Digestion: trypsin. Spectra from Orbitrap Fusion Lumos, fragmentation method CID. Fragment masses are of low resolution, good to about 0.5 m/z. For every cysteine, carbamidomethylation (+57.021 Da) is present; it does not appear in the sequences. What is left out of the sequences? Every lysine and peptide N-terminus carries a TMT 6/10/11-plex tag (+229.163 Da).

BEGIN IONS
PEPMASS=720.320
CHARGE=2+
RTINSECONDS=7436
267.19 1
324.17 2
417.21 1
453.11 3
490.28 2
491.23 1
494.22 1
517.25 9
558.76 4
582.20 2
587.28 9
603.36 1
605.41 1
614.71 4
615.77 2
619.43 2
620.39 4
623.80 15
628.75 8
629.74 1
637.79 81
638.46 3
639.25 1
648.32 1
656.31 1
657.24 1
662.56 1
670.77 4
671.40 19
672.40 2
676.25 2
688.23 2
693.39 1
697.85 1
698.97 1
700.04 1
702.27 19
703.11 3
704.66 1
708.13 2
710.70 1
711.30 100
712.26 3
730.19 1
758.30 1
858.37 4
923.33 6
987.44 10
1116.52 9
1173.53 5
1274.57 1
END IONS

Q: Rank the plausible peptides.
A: TGEPDEEEGTF
Assignment confidence: 0.99

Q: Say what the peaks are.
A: 324.17 (y3); 453.11 (y4); 517.25 (b3); 858.37 (b6); 923.33 (y8); 987.44 (b7); 1116.52 (b8); 1173.53 (b9); 1274.57 (b10)

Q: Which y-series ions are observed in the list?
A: y3, y4 and y8.